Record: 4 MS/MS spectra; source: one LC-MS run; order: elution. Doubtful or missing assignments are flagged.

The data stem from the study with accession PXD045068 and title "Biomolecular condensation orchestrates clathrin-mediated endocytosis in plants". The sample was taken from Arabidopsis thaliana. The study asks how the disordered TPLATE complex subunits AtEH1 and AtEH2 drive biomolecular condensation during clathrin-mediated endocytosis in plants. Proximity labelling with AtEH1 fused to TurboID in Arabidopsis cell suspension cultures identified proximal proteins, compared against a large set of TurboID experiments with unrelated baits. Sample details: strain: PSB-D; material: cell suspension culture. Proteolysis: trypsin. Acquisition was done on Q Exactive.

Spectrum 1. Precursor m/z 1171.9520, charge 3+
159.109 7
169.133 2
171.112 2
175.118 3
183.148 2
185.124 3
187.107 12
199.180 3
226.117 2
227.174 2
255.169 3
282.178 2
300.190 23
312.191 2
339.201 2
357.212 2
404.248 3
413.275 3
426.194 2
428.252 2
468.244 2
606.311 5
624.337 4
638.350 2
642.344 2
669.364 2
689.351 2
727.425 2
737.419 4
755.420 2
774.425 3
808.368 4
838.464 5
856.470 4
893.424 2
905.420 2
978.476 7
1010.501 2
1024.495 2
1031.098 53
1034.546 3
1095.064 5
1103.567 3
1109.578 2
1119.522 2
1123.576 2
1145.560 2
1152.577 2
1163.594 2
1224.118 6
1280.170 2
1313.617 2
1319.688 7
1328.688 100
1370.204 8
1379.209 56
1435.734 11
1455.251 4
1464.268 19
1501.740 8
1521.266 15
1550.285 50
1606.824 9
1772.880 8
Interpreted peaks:
y3: 404.248
y5: 606.311
y7: 808.368
y9: 978.476
y14: 1501.740
y17: 1772.880
y21++: 1095.064
y22++: 1152.577
y25++: 1280.170
y26++: 1328.688
y27++: 1379.209
y28++: 1435.734
y29++: 1464.268
y31++: 1550.285
y32++: 1606.824
b2: 187.107
b3: 300.190
b4: 413.275
b7: 642.344
b8: 755.420
b9: 856.470
y26-H2O++: 1319.688
y27-H2O++: 1370.204
y29-H2O++: 1455.251
b3-H2O: 282.178
b7-H2O: 624.337
b8-H2O: 737.419
b9-H2O: 838.464
b23-NH3++: 1109.578
a2: 159.109
LG internal: 171.112
LL-CO internal: 199.180
LL internal: 227.174
LTP internal: 312.191
SVLG internal: 357.212
PLAAD internal: 468.244
Top hit: SVLLGN(+0.98)GLTPLAADVAVFSALHSSVLGLSDSDKEK picked at isotope +2 (confidence 0.90)

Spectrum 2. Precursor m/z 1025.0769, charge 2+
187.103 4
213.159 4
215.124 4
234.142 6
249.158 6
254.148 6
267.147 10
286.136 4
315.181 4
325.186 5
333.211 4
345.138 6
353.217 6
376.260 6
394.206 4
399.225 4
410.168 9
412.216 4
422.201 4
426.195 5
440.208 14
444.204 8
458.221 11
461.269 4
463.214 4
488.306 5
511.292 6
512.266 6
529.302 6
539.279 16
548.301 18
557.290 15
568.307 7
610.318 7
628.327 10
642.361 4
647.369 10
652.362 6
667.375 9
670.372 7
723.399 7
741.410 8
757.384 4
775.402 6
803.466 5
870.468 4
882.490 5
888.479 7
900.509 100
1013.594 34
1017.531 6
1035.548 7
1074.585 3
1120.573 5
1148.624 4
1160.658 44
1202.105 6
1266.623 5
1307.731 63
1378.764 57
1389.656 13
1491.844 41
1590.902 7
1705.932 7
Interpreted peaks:
y2: 234.142
y3: 333.211
y4: 461.269
y5: 548.301
y6: 647.369
y8: 803.466
y9: 900.509
y10: 1013.594
y11: 1160.658
y12: 1307.731
y13: 1378.764
y14: 1491.844
y15: 1590.902
y16: 1705.932
b5: 458.221
b6: 557.290
b7: 670.372
b8: 741.410
b9: 888.479
b10: 1035.548
b11: 1148.624
y9-H2O: 882.490
b3-H2O: 254.148
b4-H2O: 325.186
b5-H2O: 440.208
b6-H2O: 539.279
b7-H2O: 652.362
b8-H2O: 723.399
b9-H2O: 870.468
b10-H2O: 1017.531
VL internal: 213.159
ADV internal: 286.136
GTAD internal: 345.138
PGVV internal: 353.217
PGVVSQ internal: 568.307
Top hit: IGTADVLAFFLPGVVSQVSK picked at isotope +1 (confidence 0.99)

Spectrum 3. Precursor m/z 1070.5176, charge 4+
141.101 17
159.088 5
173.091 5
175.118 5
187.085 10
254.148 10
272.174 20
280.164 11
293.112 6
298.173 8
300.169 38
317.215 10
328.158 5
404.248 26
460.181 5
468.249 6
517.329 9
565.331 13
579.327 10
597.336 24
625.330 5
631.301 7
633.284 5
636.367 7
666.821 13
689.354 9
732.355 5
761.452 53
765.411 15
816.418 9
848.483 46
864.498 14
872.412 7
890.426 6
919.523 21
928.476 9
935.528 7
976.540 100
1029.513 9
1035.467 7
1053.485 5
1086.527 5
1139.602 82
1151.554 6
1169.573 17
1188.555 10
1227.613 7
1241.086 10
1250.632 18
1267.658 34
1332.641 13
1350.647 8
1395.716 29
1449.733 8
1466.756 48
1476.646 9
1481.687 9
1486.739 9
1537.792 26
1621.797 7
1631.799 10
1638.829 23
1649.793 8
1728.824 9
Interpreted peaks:
y3: 317.215
y4: 404.248
y5: 517.329
y7: 761.452
y8: 848.483
y9: 919.523
y10: 976.540
y11: 1139.602
y12: 1267.658
y13: 1395.716
y14: 1466.756
y15: 1537.792
y16: 1638.829
y24++: 1241.086
b2: 300.169
b5: 597.336
b8: 864.498
b9: 935.528
b14: 1486.739
y12-NH3: 1250.632
y12-H2O++: 625.330
y13-H2O++: 689.354
y14-NH3: 1449.733
y22-NH3++: 1086.527
b5-H2O: 579.327
b15-H2O: 1631.799
a2: 272.174
AT internal: 173.091
PSL-H2O internal: 280.164
EY internal: 293.112
PSL internal: 298.173
AQQ internal: 328.158
PSLPAV internal: 565.331
PAVAEY internal: 631.301
imm(W): 159.088
Top hit: LWPSLPAVAEYTGTYM(+15.99)YEGSGFMATAAQQYGASPFLSGLK picked at isotope +2 (confidence 0.75) or LWPSLPAVAEYTGTYMYEGSGFM(+15.99)ATAAQQYGASPFLSGLK picked at isotope +2 (confidence 0.20)
Too few site-determining ions to place the modification firmly.

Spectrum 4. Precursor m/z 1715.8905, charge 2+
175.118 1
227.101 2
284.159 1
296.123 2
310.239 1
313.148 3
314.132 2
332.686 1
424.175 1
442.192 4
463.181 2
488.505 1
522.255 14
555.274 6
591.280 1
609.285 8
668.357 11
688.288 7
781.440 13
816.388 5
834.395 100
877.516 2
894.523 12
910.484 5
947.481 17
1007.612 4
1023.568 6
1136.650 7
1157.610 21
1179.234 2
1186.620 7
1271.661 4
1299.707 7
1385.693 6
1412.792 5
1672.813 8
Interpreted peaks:
y4: 522.255
y5: 609.285
y7: 834.395
y8: 947.481
y10: 1157.610
y11: 1271.661
y12: 1385.693
y14: 1672.813
b6: 668.357
b7: 781.440
b8: 894.523
b9: 1007.612
b10: 1136.650
b11: 1299.707
b12: 1412.792
y5-H2O: 591.280
y7-H2O: 816.388
PE internal: 227.101
PES-H2O internal: 296.123
PQS internal: 313.148
PES internal: 314.132
PESQ internal: 442.192
SPYD internal: 463.181
PESQL internal: 555.274
PQSPYD internal: 688.288
Top hit: ILPESQLILEYIDQTWTNNPILPQSPYDK picked at isotope +2 (confidence 0.98)